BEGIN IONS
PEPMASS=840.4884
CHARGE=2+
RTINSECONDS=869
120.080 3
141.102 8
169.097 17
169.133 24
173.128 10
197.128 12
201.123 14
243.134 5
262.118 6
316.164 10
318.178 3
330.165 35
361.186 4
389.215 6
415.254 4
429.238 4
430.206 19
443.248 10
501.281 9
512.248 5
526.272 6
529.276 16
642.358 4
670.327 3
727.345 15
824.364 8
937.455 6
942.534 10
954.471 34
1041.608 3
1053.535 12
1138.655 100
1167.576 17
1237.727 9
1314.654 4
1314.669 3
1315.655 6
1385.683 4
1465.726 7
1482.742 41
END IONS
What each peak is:
942.534 → y9
1041.608 → y10
1138.655 → y11
1237.727 → y12
201.123 → b2
330.165 → b3
443.248 → b4
173.128 → a2
415.254 → a4
Proposed peptides:
  SLEIVPVGTVNVSLPR [0.90]
PTMs: none
Elemental formula: C75H130N20O23
Monoisotopic mass: 1678.9618 Da
Precursor mass error: +0.3 ppm
Cleavages seen: 6 of 15
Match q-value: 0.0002

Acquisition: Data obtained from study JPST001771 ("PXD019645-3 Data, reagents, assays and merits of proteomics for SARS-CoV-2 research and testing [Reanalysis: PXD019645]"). Experimental condition: material: cells. Peptides were generated by digestion with trypsin. The peptides were measured on Orbitrap Fusion Lumos.